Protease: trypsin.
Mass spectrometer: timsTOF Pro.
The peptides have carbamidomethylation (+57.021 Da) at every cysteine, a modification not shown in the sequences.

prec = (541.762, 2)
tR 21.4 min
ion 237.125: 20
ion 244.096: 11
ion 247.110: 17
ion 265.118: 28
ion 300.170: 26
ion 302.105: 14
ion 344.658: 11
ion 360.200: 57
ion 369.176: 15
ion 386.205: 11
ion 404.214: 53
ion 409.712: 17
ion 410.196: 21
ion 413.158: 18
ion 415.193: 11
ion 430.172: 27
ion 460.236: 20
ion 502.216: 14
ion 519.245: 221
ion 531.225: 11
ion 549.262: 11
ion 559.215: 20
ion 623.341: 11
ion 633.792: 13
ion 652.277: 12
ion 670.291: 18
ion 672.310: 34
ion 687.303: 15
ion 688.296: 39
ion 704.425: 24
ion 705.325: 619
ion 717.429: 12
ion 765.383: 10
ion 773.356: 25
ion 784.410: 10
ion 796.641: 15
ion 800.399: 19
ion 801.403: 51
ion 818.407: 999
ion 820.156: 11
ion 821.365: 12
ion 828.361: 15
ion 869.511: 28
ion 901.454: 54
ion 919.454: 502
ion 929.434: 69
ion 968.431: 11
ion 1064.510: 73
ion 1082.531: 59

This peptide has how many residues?
8 residues in total.

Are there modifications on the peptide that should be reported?
No, nothing to report.

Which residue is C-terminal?
Lysine, K.

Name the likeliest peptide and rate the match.
YTLWDQEK (prob. 99%)

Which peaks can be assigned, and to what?
  237.125 a2
  244.096 internal DQ
  247.110 b2-H2O
  265.118 b2
  300.170 internal LW
  344.658 y5-NH3(2+)
  360.200 b3-H2O
  386.205 y3-H2O
  404.214 y3
  409.712 y6(2+)
  430.172 internal WDQ
  460.236 y7(2+)
  502.216 y4-NH3
  519.245 y4
  559.215 internal WDQE
  687.303 y5-H2O
  688.296 y5-NH3
  705.325 y5
  800.399 y6-H2O
  818.407 y6
  901.454 y7-H2O
  919.454 y7

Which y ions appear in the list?
y3, y4, y5, y6 and y7.

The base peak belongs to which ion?
The signal at m/z 818.407 corresponds to y6, namely the last 6 residues (LWDQEK), charge 1+.

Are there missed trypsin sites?
The peptide contains none.